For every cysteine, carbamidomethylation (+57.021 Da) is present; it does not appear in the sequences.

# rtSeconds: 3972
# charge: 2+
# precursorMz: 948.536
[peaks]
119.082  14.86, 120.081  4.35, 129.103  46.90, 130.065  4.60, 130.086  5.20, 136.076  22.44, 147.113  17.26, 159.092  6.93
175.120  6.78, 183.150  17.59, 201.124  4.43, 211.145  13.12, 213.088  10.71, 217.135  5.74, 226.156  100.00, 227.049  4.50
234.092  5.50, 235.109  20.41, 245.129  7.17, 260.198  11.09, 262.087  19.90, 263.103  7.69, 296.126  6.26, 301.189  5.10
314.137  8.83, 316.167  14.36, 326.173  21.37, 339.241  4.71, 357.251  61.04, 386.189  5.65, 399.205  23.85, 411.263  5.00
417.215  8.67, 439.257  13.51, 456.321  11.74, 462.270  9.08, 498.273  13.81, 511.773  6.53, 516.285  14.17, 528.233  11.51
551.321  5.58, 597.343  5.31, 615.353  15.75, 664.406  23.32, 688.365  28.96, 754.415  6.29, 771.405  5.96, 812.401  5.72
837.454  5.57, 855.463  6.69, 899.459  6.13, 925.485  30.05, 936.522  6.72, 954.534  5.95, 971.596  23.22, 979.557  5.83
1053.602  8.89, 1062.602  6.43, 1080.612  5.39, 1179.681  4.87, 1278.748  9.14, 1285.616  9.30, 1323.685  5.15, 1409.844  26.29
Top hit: TCPKPDILPFATVVPLK
Assignment confidence: 99%
Alternative assignments: n/a
Modifications: only the fixed ones
Molecular formula: C89H146N20O23S
Explained intensity: 47%
Bonds covered: 9 of 16
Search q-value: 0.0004
Source protein: Beta-2-glycoprotein 1 (APOH, A0A6J2FP10)
Location: 22-38
Neutral mass: 1895.057 Da
Order not shown by the fragments: T1-C2, P3-K4, P5-I7, F10-V13
Ions assigned: y1 (147.113), y2 (260.198), y3 (357.251), y4 (456.321), y9 (971.596), y13 (1409.844), b2 (262.087), b7 (812.401), b8 (925.485), b9²⁺ (511.773), y1-H2O (129.103), y1-NH3 (130.086), y3-H2O (339.241), b12-H2O (1323.685), a2 (234.092), internal PFA (316.167), internal PDI (326.173), internal CPK (386.189), internal PFAT (417.215), internal PDIL (439.257), internal PFATV (516.285), internal PKPDI (551.321), internal PFATVV (615.353), internal PKPDIL (664.406), F immonium (120.081)

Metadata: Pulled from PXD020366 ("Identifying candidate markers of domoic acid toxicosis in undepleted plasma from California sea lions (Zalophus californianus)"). Source species: Zalophus californianus. Sample details: material: plasma, undepleted. Proteolysis was carried out with trypsin. What were the spectra measured on? Orbitrap Fusion Lumos.